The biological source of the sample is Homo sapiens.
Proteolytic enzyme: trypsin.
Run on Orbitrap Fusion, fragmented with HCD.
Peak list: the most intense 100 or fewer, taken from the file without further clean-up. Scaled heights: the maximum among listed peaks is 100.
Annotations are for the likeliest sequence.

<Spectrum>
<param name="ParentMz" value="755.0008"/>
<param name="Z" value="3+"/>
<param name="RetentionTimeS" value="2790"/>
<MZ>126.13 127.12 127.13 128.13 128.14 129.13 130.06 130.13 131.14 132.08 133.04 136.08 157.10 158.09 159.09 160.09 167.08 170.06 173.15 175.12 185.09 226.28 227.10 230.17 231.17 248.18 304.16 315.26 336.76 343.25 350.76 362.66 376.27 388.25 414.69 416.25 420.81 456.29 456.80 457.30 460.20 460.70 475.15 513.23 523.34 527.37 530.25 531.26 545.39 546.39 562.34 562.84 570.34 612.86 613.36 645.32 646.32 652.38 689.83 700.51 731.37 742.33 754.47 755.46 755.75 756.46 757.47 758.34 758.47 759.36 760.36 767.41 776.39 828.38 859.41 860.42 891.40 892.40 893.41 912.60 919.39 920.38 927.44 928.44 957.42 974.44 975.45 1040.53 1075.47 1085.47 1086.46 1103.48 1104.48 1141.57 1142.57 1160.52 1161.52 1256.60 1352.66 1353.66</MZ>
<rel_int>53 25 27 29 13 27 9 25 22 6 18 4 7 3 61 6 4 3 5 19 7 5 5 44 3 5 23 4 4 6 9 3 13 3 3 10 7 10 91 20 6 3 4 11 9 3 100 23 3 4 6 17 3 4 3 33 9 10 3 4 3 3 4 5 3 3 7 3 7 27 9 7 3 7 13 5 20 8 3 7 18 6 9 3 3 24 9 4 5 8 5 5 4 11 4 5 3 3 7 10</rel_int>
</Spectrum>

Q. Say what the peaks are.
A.
y4 530.25
immonium W 159.09
reporter ion 126.13
whole tag 230.17
b3 645.32
reporter ion 128.13
reporter ion 129.13
reporter ion 127.13
b4 759.36
reporter ion 127.12
reporter ion 130.13
y8 974.44
y4 isotope 531.26
y2 304.16
reporter ion 131.14
a5 891.40
y1 175.12
immonium C(cam) 133.04
b5 919.39
y7 859.41
reporter ion 128.14
y4-NH3 513.23
b1 416.25
b3 isotope 646.32
y8 isotope 975.45
b4 isotope 760.36
a5 isotope 892.40
b7-H2O 1085.47
int. PS-CO 157.10
int. PS 185.09
immonium W isotope 160.09
y7 isotope 860.42
b7 1103.48
y9 1160.52
a7 1075.47
int. PE 227.10
b7-H2O isotope 1086.46
int. PS-H2O 167.08
b7 isotope 1104.48
y8-NH3 957.42
y1-NH3 158.09
a1 388.25
y9 isotope 1161.52
whole tag isotope 231.17
a4 731.37
b4-NH3 742.33
a5 2nd isotope 893.41

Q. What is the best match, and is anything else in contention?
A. [+229.1629]-WNDNC[+57.0215]PSWN[+0.9840]TIDPEER
Chance of being right: 99%
Alternatives: none found